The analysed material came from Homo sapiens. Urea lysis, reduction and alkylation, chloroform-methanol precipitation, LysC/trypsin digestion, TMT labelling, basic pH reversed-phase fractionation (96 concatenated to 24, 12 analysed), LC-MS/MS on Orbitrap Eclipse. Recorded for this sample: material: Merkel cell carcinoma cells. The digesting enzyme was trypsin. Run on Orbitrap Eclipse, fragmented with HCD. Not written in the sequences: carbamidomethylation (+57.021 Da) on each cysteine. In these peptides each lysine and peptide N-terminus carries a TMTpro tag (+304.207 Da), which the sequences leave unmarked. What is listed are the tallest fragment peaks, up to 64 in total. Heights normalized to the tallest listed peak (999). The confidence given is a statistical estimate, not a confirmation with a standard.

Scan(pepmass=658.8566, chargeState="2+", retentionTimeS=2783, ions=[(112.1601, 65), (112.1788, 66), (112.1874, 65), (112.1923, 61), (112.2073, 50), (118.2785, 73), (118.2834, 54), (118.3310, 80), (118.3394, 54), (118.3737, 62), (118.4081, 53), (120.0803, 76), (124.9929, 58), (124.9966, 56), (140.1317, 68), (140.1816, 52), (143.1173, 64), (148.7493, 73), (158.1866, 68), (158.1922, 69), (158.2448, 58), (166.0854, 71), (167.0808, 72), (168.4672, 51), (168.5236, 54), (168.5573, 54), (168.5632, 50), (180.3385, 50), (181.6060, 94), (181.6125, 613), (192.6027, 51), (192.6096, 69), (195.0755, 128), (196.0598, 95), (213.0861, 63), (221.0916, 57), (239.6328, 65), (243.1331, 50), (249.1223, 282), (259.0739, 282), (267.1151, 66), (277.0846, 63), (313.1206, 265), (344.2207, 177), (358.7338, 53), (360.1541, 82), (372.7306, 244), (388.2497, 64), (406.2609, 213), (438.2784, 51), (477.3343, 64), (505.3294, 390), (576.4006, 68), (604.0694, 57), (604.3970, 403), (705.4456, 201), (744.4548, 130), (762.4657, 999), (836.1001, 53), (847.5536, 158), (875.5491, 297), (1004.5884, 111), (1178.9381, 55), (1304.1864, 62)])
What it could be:
- TVVTGIEM[Oxidation]F (confidence 99%)
PTMs: oxidation on M8; Molecular formula: C53[13C]7H98N10[15N]2O18S; Monoisotopic mass: 1315.7018 Da; Error: -2.4 ppm; Intensity explained: 52%; Bonds covered: 8 of 8; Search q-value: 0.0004; Precursor neutral mass: 1315.699 Da; Specificity: one end was not made by the enzyme
What each peak is: {"762.4657": "b5+", "604.3970": "b3+", "505.3294": "b2+", "875.5491": "b6+", "259.0739": "internal EM[Oxidation]-H2O", "249.1223": "y2-CH4SO+", "313.1206": "y2+", "406.2609": "b1+", "705.4456": "b4+", "847.5536": "a6+", "744.4548": "b5-H2O+", "1004.5884": "b7+", "120.0803": "immonium F", "166.0854": "y1+", "576.4006": "a3+", "477.3343": "a2+", "277.0846": "internal EM[Oxidation]", "243.1331": "internal IE"}